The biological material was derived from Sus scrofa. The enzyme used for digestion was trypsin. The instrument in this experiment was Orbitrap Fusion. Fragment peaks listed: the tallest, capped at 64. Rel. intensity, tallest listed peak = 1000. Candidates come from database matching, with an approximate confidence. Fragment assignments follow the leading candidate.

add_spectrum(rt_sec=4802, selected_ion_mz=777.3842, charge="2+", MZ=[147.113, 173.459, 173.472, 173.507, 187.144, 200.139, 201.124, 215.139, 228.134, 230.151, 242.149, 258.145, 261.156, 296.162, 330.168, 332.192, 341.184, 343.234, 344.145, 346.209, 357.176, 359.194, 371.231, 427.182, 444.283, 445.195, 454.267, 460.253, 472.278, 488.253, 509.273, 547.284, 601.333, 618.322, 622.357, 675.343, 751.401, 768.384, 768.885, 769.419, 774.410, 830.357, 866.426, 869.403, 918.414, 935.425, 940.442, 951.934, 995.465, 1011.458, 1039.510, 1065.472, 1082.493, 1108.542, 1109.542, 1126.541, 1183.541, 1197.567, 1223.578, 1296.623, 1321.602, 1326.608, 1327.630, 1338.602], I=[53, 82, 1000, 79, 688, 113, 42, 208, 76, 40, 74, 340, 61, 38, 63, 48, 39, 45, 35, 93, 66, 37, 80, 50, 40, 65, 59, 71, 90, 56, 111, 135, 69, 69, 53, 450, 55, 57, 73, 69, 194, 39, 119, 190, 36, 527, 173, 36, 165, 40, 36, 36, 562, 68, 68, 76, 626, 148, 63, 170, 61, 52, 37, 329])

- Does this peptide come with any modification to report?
  Yes, it carries carboxymethylation on C7.

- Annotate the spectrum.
  y1 at 147.11 | LT-CO internal at 187.14 | LT internal at 215.14 | VGA internal at 228.13 | a3 at 230.15 | b3 at 258.15 | y2 at 261.16 | y3 at 332.19 | a4 at 343.23 | b4 at 371.23 | a5 at 444.28 | b5-H2O at 454.27 | y4 at 460.25 | b5 at 472.28 | y5 at 547.28 | b6-H2O at 601.33 | y6 at 618.32 | y7 at 675.34 | p-H2O^2 at 768.38 | p-H2O^2 isotope at 768.89 | y8 at 774.41 | y9 at 935.43 | y10-NH3 at 1065.47 | y10 at 1082.49 | y11 at 1183.54 | y12 at 1296.62

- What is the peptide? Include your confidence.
  SGILTFC[+58.0055]VGASQANK (prob. 0.99)

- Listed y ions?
  y1, y2, y3, y4, y5, y6, y7, y8, y9, y10, y11 and y12.

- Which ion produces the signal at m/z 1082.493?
  The ion y10 gives the peak at m/z 1082.493; it corresponds to the last 10 residues (FCVGASQANK), charge 1+.